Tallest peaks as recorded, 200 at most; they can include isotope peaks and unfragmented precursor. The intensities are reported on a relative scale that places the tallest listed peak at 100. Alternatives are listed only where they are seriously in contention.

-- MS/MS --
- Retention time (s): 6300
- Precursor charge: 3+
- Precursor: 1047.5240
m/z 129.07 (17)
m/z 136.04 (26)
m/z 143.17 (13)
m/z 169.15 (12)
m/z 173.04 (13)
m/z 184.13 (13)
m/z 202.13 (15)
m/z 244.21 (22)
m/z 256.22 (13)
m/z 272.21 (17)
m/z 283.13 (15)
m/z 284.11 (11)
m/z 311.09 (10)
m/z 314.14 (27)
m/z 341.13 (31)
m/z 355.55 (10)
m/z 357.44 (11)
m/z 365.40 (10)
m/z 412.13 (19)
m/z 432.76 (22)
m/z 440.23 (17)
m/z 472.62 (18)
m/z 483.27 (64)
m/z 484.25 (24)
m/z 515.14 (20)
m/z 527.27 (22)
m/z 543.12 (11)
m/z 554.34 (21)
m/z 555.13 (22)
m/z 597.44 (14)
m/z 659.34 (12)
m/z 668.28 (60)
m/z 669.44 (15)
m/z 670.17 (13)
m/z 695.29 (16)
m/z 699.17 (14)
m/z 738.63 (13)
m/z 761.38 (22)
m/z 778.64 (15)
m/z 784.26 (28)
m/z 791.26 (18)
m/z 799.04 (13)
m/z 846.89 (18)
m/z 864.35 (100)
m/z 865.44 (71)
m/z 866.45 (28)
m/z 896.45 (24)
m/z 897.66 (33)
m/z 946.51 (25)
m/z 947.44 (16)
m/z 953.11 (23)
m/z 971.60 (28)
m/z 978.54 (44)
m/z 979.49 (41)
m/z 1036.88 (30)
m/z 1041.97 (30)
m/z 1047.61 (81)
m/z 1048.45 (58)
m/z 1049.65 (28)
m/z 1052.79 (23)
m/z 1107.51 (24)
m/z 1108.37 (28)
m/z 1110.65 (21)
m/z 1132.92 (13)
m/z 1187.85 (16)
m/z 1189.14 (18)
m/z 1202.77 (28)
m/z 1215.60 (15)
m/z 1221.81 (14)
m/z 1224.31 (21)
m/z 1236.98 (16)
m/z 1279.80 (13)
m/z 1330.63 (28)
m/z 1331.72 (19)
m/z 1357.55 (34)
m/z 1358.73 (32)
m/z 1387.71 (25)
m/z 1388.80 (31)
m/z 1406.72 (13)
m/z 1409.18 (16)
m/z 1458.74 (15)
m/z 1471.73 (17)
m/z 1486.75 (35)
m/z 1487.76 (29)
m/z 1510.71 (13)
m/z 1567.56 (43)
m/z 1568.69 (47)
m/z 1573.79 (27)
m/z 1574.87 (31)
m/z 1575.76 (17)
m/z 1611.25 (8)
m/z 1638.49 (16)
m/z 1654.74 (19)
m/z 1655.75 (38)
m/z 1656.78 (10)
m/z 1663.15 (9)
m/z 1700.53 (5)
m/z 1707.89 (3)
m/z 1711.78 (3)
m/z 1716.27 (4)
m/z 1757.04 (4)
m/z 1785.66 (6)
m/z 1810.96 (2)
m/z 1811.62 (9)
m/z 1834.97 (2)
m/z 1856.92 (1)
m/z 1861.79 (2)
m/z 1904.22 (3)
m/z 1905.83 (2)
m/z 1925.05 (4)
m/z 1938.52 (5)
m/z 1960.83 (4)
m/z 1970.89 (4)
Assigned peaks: imm(Y) = 136.04 | y2 = 272.21 | y8++ = 432.76 | y4 = 483.27 | y5 = 554.34 | b5 = 597.44 | y6 = 668.28 | y6 isotope = 669.44 | y14++ = 784.26 | y8 = 864.35 | y8 isotope = 865.44 | b8 = 946.51 | b8 isotope = 947.44 | y26+++ = 971.60 | y9 = 978.54 | y10 = 1107.51 | b21++ = 1187.85 | b22++ = 1236.98 | b11 = 1330.63 | b11 isotope = 1331.72 | y12 = 1357.55 | y12 isotope = 1358.73 | b12 = 1387.71 | a13 = 1458.74 | b13 = 1486.75 | b13 isotope = 1487.76 | y14 = 1567.56 | y14 isotope = 1568.69 | b14 = 1573.79 | b14 isotope = 1574.87 | y15 = 1654.74 | y17 = 1810.96
Candidate peptides:
  DIRVLYGETPWGVSPICFENPVNAPNPR, confident, 99%
Molecular formula: C142H214N38O41S
Monoisotopic mass: 3139.5549 Da
Error: -1.5 ppm
Source protein: acetyl-CoA carboxylase (LOC108715603, A0A1L8HZX3)
Location: 578-605
Organism: Xenopus laevis
Measured neutral mass: 3139.550 Da
Order not fixed by the main ion series: D1-I2, R3-L5, Y6-E8, T9-W11, P15-I16, C17-F18, P25-N26, P27-R28

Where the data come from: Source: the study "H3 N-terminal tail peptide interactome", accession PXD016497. The material is from Xenopus laevis. The protease here was trypsin. MS instrument: Orbitrap Fusion | fragmentation: HCD. MS2 resolution: low (0.5 m/z tolerance).